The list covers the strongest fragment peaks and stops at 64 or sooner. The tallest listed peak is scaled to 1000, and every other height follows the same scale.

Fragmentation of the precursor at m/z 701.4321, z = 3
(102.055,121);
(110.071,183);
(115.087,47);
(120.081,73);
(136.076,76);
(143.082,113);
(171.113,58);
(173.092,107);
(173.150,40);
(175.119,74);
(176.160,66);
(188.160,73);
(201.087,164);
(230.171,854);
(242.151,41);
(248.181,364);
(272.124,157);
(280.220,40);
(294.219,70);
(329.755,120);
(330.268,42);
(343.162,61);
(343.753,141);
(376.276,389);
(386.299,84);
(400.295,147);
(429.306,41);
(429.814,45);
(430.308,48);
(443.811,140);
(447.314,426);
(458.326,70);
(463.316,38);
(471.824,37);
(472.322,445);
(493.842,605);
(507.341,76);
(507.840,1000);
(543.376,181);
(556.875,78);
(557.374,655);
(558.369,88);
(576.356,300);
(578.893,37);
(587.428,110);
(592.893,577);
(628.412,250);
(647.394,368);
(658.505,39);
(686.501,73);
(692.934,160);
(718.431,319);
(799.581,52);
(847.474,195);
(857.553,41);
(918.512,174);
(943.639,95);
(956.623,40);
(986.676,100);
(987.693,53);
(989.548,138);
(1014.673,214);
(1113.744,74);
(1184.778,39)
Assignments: 102.055 Imm-E, 115.087 int AA-CO, 143.082 int AA, 171.113 int AV, 173.092 int AE-CO, 201.087 int AE, 230.171 cleaved tag, 242.151 int AVA, 272.124 int AAE, 294.219 b1++, 343.162 int AAEA, 343.753 b2++, 376.276 y1, 400.295 b3++, 429.306 y2-H2O, 443.811 b4++, 447.314 y2, 463.316 b5-H2O++, 472.322 b5++, 507.840 b6++, 557.374 b7++, 576.356 y3, 587.428 b1, 592.893 b8++, 628.412 b9++, 647.394 y4, 658.505 a2, 686.501 b2, 692.934 b10++, 718.431 y5, 799.581 b3, 847.474 y6, 918.512 y7, 943.639 b5, 986.676 a6, 989.548 y8, 1014.673 b6, 1113.744 b7, 1184.778 b8
Likeliest peptide: (+229.16)-K(+229.16)VLSGAVAAEAAEAK(+229.16) (firm, 99%)
Mods: a TMT 6/10/11-plex tag on the N-terminus, a TMT 6/10/11-plex tag on K1 and a TMT 6/10/11-plex tag on K15 | Monoisotopic mass: 2101.2715 Da | Share of listed intensity explained: 76% | Bond coverage: 14 of 14 | Taxon: Mus musculus

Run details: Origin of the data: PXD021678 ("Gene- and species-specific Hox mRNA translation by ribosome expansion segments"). The sample was sourced from Mus musculus. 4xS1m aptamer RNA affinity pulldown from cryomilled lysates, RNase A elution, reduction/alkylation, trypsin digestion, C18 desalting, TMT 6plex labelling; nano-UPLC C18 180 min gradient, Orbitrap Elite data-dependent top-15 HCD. Sample conditions: strain: C3H/10T1/2; material: cell lysate; extract: 4xS1m aptamer RNA pulldown, RNase A eluate. Protease used: trypsin. Spectra were acquired by HCD fragmentation; the instrument was LTQ Orbitrap Elite.